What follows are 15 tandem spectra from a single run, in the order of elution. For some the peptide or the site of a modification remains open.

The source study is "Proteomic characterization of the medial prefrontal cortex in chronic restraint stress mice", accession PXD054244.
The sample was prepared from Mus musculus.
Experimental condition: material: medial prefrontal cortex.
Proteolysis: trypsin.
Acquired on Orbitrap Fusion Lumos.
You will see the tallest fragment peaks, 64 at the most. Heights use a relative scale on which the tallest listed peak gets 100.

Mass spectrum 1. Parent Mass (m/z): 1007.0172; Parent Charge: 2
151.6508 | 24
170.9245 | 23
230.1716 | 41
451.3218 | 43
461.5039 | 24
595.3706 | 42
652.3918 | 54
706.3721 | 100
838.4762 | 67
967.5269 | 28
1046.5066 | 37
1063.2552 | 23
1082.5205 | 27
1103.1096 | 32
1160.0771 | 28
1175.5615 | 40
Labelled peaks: 451.32 y1; 595.37 y3; 652.39 y4; 838.48 y5; 967.53 y6; 706.37 b5; 1046.51 b8; 1175.56 b9
Match: [TMTpro]-GGGTEPQDEWGGSK[TMTpro] (prob. 90%)
Species: Mus musculus; Stretches of unproven order: G1-E5, P6-D8, G12-S13

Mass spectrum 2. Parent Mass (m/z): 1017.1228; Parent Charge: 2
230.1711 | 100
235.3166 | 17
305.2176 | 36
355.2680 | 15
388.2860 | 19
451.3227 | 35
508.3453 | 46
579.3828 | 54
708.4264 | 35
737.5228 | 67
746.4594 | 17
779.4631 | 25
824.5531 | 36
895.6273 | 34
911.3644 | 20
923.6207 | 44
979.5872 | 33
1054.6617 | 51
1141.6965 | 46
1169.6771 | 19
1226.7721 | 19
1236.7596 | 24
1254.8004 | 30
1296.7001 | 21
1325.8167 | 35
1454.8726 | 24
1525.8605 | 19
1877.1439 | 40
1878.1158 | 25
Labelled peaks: 451.32 y1; 508.35 y2; 579.38 y3; 708.43 y4; 779.46 y5; 979.59 y7; 737.52 b1; 824.55 b2; 923.62 b3; 1054.66 b4; 1141.70 b5; 1325.82 b7; 1454.87 b8; 1236.76 b6-H2O; 895.63 a3; 305.22 cleaved tag
Match: [TMTpro]-K[TMTpro]SVMSLAEAGK[TMTpro] (prob. 99%)
Species: Mus musculus; Stretches of unproven order: none

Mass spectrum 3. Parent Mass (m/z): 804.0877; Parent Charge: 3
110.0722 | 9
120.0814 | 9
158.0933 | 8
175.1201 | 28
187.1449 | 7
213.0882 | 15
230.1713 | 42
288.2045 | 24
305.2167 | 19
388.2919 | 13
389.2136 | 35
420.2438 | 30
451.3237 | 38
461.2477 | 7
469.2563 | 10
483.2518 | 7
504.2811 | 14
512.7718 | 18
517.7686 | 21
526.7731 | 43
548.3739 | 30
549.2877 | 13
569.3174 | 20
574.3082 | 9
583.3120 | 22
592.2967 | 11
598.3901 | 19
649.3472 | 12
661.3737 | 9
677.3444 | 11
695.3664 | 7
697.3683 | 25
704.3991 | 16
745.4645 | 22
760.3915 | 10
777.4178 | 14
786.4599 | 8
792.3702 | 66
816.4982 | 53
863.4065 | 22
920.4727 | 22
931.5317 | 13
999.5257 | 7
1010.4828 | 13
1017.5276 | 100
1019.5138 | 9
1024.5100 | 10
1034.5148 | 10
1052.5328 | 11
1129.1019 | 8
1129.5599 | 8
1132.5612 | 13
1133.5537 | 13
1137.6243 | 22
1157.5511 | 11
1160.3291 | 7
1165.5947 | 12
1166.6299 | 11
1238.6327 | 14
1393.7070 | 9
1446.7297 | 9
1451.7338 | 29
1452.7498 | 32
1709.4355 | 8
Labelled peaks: 175.12 y1; 288.20 y2; 504.28 y4; 704.40 y6; 920.47 y8; 1017.53 y9; 1132.56 y10; 777.42 b5; 389.21 b5^2; 483.25 b7^2; 1052.53 b8; 526.77 b8^2; 583.31 b9^2; 697.37 b11^2; 158.09 y1-NH3; 999.53 y9-H2O; 760.39 b5-NH3; 1034.51 b8-H2O; 517.77 b8-H2O^2; 574.31 b9-H2O^2; 305.22 cleaved tag
Match: [TMTpro]-RGSGDTSSLIDPDTSLSELR (prob. 99%)
Species: Mus musculus; Stretches of unproven order: R1-D5, T6-S7, D13-T14, S15-L16, S17-E18

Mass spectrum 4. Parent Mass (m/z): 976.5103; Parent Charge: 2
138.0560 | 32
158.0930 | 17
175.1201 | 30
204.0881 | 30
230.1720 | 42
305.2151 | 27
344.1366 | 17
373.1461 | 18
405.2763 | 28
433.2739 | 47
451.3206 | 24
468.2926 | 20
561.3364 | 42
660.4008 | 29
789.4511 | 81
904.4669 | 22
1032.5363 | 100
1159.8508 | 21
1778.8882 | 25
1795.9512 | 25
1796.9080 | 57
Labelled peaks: 175.12 y1; 660.40 y6; 789.45 y7; 904.47 y8; 1032.54 y9; 433.27 b1; 561.34 b2; 158.09 y1-NH3; 405.28 a1; 305.22 cleaved tag
Match: [TMTpro]-QQMLDQDELLASTR (prob. 99%)
Stretches of unproven order: M3-D5, L9-T13

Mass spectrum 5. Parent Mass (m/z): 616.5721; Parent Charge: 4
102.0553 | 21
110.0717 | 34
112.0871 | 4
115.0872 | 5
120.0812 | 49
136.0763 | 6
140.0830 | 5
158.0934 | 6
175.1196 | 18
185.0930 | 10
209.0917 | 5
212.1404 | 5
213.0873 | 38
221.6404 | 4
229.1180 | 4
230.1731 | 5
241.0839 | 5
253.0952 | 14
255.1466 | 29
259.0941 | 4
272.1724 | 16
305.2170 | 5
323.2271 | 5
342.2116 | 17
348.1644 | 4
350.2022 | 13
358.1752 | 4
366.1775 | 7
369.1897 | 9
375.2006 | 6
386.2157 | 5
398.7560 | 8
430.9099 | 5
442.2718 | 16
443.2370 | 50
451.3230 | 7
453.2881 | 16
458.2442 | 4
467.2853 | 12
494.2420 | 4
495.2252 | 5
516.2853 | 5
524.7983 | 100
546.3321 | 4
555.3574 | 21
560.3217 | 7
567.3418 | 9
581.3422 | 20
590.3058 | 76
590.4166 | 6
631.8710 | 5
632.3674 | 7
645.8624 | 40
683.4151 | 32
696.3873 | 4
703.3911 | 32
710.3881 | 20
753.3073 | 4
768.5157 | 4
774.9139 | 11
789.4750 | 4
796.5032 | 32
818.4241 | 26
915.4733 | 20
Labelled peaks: 175.12 y1; 272.17 y2; 386.22 y3; 443.24 y4; 590.31 y5; 703.39 y6; 818.42 y7; 915.47 y8; 458.24 y8^2; 442.27 b1; 221.64 b1^2; 555.36 b2; 683.42 b3; 342.21 b3^2; 796.50 b4; 398.76 b4^2; 467.29 b5^2; 524.80 b6^2; 350.20 b6^3; 581.34 b7^2; 645.86 b8^2; 430.91 b8^3; 710.39 b9^2; 774.91 b10^2; 158.09 y1-NH3; 255.15 y2-NH3; 369.19 y3-NH3; 516.29 b6-NH3^2; 185.09 int(PD-CO); 213.09 int(PD); 229.12 int(DL); 241.08 int(EE-H2O); 253.10 int(HD); 259.09 int(EE); 366.18 int(LHD); 495.23 int(HDLE); 102.06 Imm-E; 110.07 Imm-H; 112.09 Imm-R-NH3; 120.08 Imm-F; 305.22 cleaved tag
Match: [TMTpro]-HLQLHDLEEEPDLFGNPR (prob. 99%)
Species: Mus musculus; Stretches of unproven order: none

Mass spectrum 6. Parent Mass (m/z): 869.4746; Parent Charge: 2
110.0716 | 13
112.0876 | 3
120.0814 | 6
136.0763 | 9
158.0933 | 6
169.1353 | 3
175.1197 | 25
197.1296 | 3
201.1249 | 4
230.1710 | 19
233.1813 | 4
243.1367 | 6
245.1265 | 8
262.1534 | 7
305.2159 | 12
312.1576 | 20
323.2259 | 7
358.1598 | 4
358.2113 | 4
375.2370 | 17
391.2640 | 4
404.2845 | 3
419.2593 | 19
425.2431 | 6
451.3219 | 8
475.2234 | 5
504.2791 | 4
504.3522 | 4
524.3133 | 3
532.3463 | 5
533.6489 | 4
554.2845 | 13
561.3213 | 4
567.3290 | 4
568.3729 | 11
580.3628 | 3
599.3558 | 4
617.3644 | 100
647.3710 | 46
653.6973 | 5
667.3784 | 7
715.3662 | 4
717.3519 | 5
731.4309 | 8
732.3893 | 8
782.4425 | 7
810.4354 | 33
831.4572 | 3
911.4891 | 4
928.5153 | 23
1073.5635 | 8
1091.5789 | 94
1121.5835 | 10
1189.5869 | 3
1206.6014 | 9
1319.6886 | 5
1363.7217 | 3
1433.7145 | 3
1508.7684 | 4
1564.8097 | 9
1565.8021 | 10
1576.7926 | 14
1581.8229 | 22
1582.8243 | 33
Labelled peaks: 175.12 y1; 262.15 y2; 375.24 y3; 504.28 y4; 617.36 y5; 732.39 y6; 831.46 y7; 928.52 y8; 1091.58 y9; 1206.60 y10; 1319.69 y11; 419.26 b1; 532.35 b2; 647.37 b3; 810.44 b4; 1121.58 b7; 1363.72 b9; 158.09 y1-NH3; 245.13 y2-NH3; 358.21 y3-NH3; 599.36 y5-H2O; 715.37 y6-NH3; 911.49 y8-NH3; 1073.56 y9-H2O; 1189.59 y10-NH3; 391.26 a1; 504.35 a2; 782.44 a4; 169.14 int(PV-CO); 197.13 int(PV); 201.12 int(IS); 243.14 int(LE); 312.16 int(PVD); 358.16 int(DLE); 425.24 int(PVDL); 475.22 int(DYPV); 554.28 int(PVDLE); 112.09 Imm-R-NH3; 136.08 Imm-Y; 305.22 cleaved tag
Match: [TMTpro]-NIDYPVDLEISR (prob. 99%)
Species: Mus musculus; Stretches of unproven order: none

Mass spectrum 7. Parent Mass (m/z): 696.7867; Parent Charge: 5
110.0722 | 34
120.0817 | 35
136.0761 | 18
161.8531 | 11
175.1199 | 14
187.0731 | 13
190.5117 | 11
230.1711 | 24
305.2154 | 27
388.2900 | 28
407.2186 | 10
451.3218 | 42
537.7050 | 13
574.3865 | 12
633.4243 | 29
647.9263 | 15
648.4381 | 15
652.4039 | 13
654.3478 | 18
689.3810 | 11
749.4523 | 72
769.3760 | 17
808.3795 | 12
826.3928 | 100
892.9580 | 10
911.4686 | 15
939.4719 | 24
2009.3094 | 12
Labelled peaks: 451.32 y1; 652.40 y3; 749.45 y4; 647.93 y6^2; 654.35 b3; 769.38 b4; 826.39 b5; 939.47 b6; 808.38 b5-H2O; 187.07 int(GE); 120.08 Imm-F; 136.08 Imm-Y; 305.22 cleaved tag
Match: [TMTpro]-YGEDGLAGESVEFQNLATLK[TMTpro]PSNK[TMTpro] (prob. 90%)
Species: Mus musculus; Stretches of unproven order: Y1-E3, A7-T18, L19-K20, S22-N23

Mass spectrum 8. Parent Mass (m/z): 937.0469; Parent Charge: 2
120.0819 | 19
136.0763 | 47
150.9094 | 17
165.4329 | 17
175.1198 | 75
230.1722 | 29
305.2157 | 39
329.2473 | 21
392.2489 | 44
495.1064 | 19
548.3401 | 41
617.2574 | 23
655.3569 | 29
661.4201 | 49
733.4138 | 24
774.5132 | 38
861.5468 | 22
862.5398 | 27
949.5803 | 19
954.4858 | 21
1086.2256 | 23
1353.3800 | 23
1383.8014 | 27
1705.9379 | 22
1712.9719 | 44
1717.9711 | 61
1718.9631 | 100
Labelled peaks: 175.12 y1; 392.25 b1; 548.34 b3; 661.42 b4; 774.51 b5; 861.55 b6; 136.08 Imm-Y; 305.22 cleaved tag
Match: [TMTpro]-SVGILSPSYTLLYR (prob. 90%)
Species: Mus musculus; Stretches of unproven order: V2-G3, P7-Y13

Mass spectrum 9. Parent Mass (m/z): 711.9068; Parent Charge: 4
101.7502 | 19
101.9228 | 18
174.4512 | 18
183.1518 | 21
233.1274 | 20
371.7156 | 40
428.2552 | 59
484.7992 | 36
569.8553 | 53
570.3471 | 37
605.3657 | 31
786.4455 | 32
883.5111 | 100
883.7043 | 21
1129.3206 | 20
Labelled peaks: 786.45 y7; 883.51 y8; 371.72 b5^2; 428.26 b6^2; 484.80 b7^2; 569.86 b9^2; 605.37 b10^2
Match: [TMTpro]-AATHGLILGALQEDGPLPGELAQLR (prob. 90%)
Species: Mus musculus; Stretches of unproven order: A1-G5, L8-G9, L11-L17, G19-R25

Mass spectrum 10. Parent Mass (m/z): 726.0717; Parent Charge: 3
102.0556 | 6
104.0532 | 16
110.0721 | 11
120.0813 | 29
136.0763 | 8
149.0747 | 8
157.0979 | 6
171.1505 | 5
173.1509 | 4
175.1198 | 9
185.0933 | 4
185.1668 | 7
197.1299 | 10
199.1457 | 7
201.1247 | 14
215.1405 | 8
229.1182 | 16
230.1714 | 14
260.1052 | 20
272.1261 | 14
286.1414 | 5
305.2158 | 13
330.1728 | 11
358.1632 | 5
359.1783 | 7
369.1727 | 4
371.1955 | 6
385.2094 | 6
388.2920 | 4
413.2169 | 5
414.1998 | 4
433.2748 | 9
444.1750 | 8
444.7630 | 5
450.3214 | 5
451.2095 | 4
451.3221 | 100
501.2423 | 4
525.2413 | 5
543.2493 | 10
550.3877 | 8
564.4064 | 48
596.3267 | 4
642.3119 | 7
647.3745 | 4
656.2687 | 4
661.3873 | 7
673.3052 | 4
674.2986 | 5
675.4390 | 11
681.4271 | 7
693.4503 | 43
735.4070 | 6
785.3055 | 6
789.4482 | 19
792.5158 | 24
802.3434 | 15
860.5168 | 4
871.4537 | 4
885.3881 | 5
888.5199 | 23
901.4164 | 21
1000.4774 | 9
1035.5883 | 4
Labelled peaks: 451.32 y1; 550.39 y2; 681.43 y3; 433.27 b1; 661.39 b3; 789.45 b5; 888.52 b6; 1035.59 b7; 860.52 a6; 102.06 Imm-E; 104.05 Imm-M; 120.08 Imm-F; 305.22 cleaved tag
Match: [TMTpro]-QVEAGVFVTMEMVK[TMTpro] (prob. 99%)
Species: Mus musculus; Stretches of unproven order: V2-E3, A4-G5, V8-E11

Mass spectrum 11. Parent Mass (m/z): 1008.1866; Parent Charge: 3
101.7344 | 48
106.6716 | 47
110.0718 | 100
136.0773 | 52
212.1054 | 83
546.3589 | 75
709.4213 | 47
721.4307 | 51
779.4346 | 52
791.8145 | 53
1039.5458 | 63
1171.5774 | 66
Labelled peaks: 779.43 y7; 546.36 b2; 709.42 b3; 1039.55 b6; 110.07 Imm-H; 136.08 Imm-Y
Match: [TMTpro]-LQYSQDMPNLLADEHALIASYVAR (prob. 60%)

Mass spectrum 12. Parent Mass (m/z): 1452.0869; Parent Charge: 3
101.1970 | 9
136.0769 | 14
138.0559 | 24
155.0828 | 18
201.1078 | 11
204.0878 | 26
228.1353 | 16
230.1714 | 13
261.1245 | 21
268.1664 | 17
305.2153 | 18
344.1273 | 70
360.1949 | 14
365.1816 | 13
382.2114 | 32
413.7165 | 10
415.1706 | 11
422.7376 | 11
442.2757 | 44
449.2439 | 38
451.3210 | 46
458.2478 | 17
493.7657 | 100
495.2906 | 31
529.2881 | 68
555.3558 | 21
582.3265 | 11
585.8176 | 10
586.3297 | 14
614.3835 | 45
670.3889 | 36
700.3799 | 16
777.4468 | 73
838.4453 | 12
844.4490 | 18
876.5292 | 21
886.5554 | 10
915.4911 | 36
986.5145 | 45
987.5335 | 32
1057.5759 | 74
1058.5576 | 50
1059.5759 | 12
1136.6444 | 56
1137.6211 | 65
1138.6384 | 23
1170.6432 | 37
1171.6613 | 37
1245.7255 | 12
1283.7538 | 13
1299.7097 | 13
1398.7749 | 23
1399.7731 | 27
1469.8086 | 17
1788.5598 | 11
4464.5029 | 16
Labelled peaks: 451.32 y1; 614.38 y2; 777.45 y3; 876.53 y4; 1136.64 y6; 1299.71 y7; 442.28 b1; 555.36 b2; 670.39 b3; 844.45 b5; 915.49 b6; 458.25 b6^2; 986.51 b7; 493.77 b7^2; 1057.58 b8; 529.29 b8^2; 1170.64 b9; 585.82 b9^2; 1398.77 b11; 1469.81 b12; 413.72 b5-H2O^2; 449.24 b6-H2O^2; 155.08 int(PG); 228.14 int(LN); 261.12 int(YP); 268.17 int(IPG); 344.13 int(PMD); 360.19 int(PYV); 382.21 int(PGLN); 582.33 int(PGLNLS); 136.08 Imm-Y; 305.22 cleaved tag; 1399.77 b11 13C
Match: [TMTpro]-HLDSSAAAIIDAPMDIPGLNLSQQEYYPYVYYK[TMTpro] (prob. 99%)
Species: Mus musculus; Stretches of unproven order: I10-D11, P13-Y26, P28-Y29

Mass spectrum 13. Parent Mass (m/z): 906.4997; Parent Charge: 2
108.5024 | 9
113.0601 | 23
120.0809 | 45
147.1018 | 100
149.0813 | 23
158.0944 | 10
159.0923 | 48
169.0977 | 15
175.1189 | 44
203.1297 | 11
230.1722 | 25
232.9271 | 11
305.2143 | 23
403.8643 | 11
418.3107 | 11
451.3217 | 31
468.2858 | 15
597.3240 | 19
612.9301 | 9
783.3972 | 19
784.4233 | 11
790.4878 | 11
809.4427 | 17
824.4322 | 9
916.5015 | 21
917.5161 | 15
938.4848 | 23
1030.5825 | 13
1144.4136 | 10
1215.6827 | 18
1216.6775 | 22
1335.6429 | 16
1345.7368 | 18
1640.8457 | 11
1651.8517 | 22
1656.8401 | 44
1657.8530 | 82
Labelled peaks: 175.12 y1; 916.50 y9; 1215.68 y11; 468.29 b1; 597.32 b2; 783.40 b3; 158.09 y1-NH3; 159.09 Imm-W; 305.21 cleaved tag; 1216.68 y11 13C
Match: [TMTpro]-YEWIGQLMGAALR (prob. 90%)
Species: Mus musculus; Stretches of unproven order: G5-L12

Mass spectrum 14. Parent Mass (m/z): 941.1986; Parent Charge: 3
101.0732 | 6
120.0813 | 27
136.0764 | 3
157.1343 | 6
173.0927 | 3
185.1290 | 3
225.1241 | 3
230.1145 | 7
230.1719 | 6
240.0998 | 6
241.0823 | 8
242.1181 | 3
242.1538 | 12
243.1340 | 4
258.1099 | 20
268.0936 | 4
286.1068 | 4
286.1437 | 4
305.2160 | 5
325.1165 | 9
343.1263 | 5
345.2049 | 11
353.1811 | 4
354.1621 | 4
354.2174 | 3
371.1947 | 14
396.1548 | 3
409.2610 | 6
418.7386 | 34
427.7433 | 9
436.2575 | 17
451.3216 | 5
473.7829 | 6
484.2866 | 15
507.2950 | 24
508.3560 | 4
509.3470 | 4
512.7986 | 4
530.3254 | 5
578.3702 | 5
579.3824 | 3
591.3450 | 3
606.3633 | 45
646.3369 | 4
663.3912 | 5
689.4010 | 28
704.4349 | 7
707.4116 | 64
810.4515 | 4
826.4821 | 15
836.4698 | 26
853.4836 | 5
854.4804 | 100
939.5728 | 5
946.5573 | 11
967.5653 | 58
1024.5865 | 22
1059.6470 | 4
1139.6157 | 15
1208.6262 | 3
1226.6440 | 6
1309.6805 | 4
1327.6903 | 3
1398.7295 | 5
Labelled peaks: 451.32 y1; 579.38 y2; 591.35 b3; 704.43 b4; 946.56 b6; 1059.65 b7; 1398.73 y9-NH3; 136.08 Imm-Y; 305.22 cleaved tag
Match: [TMTpro]-GTQLLEIYALEIQMYTAQK[TMTpro] (prob. 90%)
Species: Mus musculus; Stretches of unproven order: G1-Q3, L5-E6, Y8-A17

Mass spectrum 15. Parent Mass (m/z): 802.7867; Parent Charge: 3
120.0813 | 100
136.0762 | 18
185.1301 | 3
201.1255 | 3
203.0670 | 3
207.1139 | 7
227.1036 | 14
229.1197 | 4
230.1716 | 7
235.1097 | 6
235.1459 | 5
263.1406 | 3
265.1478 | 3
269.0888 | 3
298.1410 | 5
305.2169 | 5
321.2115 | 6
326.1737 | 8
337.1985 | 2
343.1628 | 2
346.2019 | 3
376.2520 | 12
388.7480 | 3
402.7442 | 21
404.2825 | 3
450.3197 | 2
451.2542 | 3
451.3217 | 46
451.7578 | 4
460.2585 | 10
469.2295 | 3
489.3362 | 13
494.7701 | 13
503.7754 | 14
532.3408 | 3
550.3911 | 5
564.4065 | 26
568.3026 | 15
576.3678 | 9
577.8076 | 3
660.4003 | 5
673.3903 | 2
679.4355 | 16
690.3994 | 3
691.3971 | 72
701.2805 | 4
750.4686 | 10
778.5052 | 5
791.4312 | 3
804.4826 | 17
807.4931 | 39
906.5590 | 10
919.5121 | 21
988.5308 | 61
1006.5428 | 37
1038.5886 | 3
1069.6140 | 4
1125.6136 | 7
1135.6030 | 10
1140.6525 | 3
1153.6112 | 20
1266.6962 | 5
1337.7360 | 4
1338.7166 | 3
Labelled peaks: 451.32 y1; 564.41 y2; 679.44 y3; 750.47 y4; 807.49 y5; 906.56 y6; 1069.61 y7; 1140.65 y8; 376.25 b1; 489.34 b2; 576.37 b3; 691.40 b4; 804.48 b5; 919.51 b6; 1006.54 b7; 1153.61 b8; 1266.70 b9; 1337.74 b10; 673.39 b4-H2O; 988.53 b7-H2O; 1135.60 b8-H2O; 1125.61 a8; 185.13 int(IA); 201.13 int(LS); 203.07 int(SD); 207.11 int(SF-CO); 229.12 int(DI); 235.11 int(SF); 235.15 int(YV-CO); 263.14 int(YV); 343.16 int(VGAD); 120.08 Imm-F; 136.08 Imm-Y; 305.22 cleaved tag
Match: [TMTpro]-ALSDIDSFIAYVGADLK[TMTpro] (prob. 99%)
Species: Mus musculus; Stretches of unproven order: none